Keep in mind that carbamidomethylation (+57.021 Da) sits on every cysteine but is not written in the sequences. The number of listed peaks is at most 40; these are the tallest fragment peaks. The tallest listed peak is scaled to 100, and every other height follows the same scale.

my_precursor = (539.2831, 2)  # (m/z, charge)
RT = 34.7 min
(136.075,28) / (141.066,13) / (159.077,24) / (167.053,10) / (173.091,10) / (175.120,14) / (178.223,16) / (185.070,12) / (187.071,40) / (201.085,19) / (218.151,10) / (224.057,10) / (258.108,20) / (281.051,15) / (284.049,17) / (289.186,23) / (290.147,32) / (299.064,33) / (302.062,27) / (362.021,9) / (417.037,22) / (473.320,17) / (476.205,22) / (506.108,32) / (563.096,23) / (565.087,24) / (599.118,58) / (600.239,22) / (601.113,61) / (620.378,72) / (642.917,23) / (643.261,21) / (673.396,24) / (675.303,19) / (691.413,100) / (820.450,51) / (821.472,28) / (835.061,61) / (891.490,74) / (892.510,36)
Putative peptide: GEAEAFAIAAK (confident, 99%)
Modifications: none
Calculated monoisotopic mass: 1076.5502 Da
Precursor error: +1.3 ppm
Cleavages seen: 6 of 10
Matched peaks: y7 at 691.41; y9 at 891.49; y6 at 620.38; y8 at 820.45; b2 at 187.07; int AFA at 290.15; a2 at 159.08; y3 at 289.19; b3 at 258.11; y2 at 218.15

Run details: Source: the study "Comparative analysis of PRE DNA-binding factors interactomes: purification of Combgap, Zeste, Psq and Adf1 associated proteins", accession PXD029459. Taxon: Drosophila melanogaster. The sample: strain: S2 cells; material: nuclear extract; extract: immunoprecipitation eluate. Proteolysis: trypsin. The instrument used was Orbitrap Fusion Lumos.